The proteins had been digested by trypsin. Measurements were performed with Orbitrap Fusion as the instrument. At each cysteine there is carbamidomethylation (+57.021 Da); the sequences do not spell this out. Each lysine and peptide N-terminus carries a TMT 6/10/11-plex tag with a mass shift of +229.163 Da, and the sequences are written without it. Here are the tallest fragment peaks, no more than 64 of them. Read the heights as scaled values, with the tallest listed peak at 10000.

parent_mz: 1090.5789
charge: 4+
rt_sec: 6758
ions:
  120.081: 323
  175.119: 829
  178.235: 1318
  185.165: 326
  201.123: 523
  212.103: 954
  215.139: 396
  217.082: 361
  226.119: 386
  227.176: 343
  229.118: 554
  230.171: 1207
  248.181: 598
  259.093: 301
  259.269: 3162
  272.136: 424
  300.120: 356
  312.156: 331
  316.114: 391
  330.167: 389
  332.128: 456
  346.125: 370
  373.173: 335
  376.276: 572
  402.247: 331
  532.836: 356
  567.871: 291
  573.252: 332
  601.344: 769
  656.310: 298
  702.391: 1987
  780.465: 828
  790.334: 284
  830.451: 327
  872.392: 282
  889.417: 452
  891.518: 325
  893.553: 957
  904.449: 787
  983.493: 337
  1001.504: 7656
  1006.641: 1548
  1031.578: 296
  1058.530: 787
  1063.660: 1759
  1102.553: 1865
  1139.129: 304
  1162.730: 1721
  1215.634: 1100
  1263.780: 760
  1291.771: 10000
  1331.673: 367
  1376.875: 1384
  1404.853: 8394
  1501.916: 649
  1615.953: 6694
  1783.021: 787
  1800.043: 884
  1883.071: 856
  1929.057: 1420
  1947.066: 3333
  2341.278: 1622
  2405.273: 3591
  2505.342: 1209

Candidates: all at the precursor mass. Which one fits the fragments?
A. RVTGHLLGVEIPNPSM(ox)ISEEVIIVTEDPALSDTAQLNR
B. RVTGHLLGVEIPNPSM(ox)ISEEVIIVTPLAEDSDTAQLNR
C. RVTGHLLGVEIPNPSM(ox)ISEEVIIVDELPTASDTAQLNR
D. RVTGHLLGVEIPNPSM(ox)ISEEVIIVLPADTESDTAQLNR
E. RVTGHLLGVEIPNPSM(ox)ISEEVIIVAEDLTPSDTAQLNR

Candidate E.

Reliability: almost certain, 99%
Matched peaks: 1291.77 is b10; 1404.85 is b11; 1001.50 is y9; 1615.95 is b13; 2405.27 is b20; 1947.07 is b16; 702.39 is y6; 1102.55 is y10; 1063.66 is b8; 1162.73 is b9; 2341.28 is b20-CH4SO; 1006.64 is b7; 1929.06 is b16-H2O; 230.17 is whole tag; 1215.63 is y11; 893.55 is b6; 212.10 is internal PN; 1800.04 is b15; 1883.07 is b16-CH4SO; 175.12 is y1; 780.47 is b5; 904.45 is y8; 1783.02 is b15-NH3; 601.34 is y5; 1263.78 is a10; 1501.92 is b12; 229.12 is internal VE; 201.12 is internal VT; 332.13 is internal PSM(ox); 272.14 is y2-NH3; 215.14 is internal LT; 316.11 is internal AED; 330.17 is internal ISE; 346.13 is internal SEE; 217.08 is internal SE; 300.12 is internal PSD; 227.18 is internal LL; 983.49 is y9-H2O; 402.25 is y3; 312.16 is internal ISE-H2O; 891.52 is b15-H2O²⁺; 259.09 is internal EE; 656.31 is internal PNPSM(ox)I